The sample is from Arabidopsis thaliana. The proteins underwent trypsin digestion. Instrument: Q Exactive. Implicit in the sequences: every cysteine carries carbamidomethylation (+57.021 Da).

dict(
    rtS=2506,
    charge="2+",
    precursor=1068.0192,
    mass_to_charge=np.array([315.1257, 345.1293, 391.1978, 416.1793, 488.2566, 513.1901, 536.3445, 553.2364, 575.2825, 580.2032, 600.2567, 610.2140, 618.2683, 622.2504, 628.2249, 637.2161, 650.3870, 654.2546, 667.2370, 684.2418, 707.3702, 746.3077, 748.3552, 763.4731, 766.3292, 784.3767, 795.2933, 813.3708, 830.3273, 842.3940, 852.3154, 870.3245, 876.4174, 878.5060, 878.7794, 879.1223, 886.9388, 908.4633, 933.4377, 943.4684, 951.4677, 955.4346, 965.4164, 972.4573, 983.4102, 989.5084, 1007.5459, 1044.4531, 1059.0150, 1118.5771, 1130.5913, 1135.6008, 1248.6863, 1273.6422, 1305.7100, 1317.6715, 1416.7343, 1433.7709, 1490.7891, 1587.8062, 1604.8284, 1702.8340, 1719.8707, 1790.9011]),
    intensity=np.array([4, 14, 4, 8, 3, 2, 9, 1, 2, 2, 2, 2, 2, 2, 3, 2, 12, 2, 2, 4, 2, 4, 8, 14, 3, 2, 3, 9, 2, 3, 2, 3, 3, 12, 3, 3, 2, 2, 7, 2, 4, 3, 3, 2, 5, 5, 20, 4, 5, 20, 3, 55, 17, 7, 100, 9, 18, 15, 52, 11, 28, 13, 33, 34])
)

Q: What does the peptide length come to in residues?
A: A total of 19 residues.

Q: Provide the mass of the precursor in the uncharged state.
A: The expression (m/z − 1.00728) × 2 evaluates to 2134.024 Da.

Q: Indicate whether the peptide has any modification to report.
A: Negative.

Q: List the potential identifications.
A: SEQADNGQGIQEDLNYLLK, high

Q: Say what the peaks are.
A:
- 536.3445: y4
- 650.3870: y5
- 763.4731: y6
- 878.5060: y7
- 1007.5459: y8
- 1135.6008: y9
- 1248.6863: y10
- 1305.7100: y11
- 1433.7709: y12
- 1490.7891: y13
- 1604.8284: y14
- 1719.8707: y15
- 1790.9011: y16
- 416.1793: b4
- 830.3273: b8
- 1118.5771: y9-NH3
- 1416.7343: y12-NH3
- 1587.8062: y14-NH3
- 1702.8340: y15-NH3
- 886.9388: y16-H2O(2+)
- 951.4677: y17-NH3(2+)
- 513.1901: b5-H2O
- 628.2249: b6-NH3
- 870.3245: b9-NH3
- 983.4102: b10-NH3
- 1059.0150: prec-H2O(2+)
- 391.1978: int LNY

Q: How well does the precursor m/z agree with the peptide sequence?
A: Since the calculated m/z is 1068.0162, the error works out to +2.8 ppm.

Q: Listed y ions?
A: y4, y5, y6, y7, y8, y9, y10, y11, y12, y13, y14, y15 and y16.

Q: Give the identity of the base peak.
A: m/z 1305.7100, ion y11, the last 11 residues (GIQEDLNYLLK), charge 1+.

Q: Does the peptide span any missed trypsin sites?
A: Missed sites: 0.